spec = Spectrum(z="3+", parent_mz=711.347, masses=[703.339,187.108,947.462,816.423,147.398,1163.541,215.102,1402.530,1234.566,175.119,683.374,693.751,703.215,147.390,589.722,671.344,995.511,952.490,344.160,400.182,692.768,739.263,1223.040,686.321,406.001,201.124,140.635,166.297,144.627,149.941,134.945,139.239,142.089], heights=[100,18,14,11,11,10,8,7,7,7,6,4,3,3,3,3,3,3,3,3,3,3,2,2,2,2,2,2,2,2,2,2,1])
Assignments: {"y6": 703.339, "a2": 187.108, "y8": 947.462, "y7": 816.423, "y10": 1163.541, "b2": 215.102, "y11": 1234.566, "y1": 175.119, "b7": 671.344, "internal PNST": 400.182, "y6-NH3": 686.321, "internal VT": 201.124}
Peptide candidates:
#1 DVTGANIQVASEMLPNSTER, probability 90%
PTMs: none
Formula: C87H146N26O34S
Theoretical neutral mass: 2131.0215 Da
Bond coverage: 8 of 19
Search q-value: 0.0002
Observed mass: 2131.019 Da

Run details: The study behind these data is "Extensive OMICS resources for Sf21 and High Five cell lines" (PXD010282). Species listed for the study: Spodoptera frugiperda and Trichoplusia ni. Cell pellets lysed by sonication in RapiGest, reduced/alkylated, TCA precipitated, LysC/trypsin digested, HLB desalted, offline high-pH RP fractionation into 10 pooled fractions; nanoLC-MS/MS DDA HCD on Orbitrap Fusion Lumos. Recorded for this sample: strain: High Five; material: cells; extract: tryptic peptides, high pH reversed-phase prefractionated; method: MaxQuant Andromeda peak list, HCD FTMS. Protease used: trypsin. These are deconvoluted peaks, so an ion of higher charge, the precursor included, can appear at its 1+ m/z.